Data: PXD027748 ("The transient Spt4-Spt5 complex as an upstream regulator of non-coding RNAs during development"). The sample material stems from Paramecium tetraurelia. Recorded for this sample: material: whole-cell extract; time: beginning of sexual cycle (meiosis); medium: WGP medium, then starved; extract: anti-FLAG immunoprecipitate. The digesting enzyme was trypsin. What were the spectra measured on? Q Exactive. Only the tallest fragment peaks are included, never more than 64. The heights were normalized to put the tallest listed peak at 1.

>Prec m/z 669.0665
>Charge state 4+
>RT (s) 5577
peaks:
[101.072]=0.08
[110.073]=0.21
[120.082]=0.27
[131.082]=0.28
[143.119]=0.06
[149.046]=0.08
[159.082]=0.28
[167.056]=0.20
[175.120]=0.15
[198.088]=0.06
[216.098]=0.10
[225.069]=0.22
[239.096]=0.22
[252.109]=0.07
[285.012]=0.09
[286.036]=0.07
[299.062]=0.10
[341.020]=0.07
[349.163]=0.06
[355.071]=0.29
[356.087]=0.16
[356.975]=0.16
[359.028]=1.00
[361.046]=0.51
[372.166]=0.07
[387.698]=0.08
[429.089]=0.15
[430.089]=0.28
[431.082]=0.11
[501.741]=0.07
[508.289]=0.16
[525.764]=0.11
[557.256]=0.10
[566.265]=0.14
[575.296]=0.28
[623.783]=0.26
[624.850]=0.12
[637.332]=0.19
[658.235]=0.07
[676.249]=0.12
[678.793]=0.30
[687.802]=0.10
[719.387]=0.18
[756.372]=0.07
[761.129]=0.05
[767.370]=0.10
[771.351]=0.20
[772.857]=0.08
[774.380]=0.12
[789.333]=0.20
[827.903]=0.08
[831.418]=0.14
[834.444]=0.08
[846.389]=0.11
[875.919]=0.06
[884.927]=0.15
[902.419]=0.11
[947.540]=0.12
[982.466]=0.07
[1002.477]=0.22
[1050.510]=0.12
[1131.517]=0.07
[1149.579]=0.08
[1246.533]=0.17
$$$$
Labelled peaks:
101.07  imm. Q
110.07  imm. H
120.08  imm. F
131.08  a2
175.12  y1
349.16  int PNH
387.70  y6++
501.74  y9++
508.29  y4
557.26  y10-H2O++
566.27  y10++
623.78  y11++
637.33  y5
678.79  y12-H2O++
687.80  y12++
756.37  y6-H2O
767.37  y20+++
772.86  y14++
774.38  y6
831.42  y7
846.39  y15++
982.47  b9
1002.48  y9
1131.52  y10
1246.53  y11
Suggested sequence: SATNPNHFLFGLQDEGNGHEFSVR
Conf.: 99%
Modifications: none | Calculated monoisotopic mass: 2672.2368 Da | Intensity explained: 36% | Cleavages seen: 12 of 23 | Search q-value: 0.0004 | Protein's organism: Paramecium tetraurelia | Observed mass: 2672.237 Da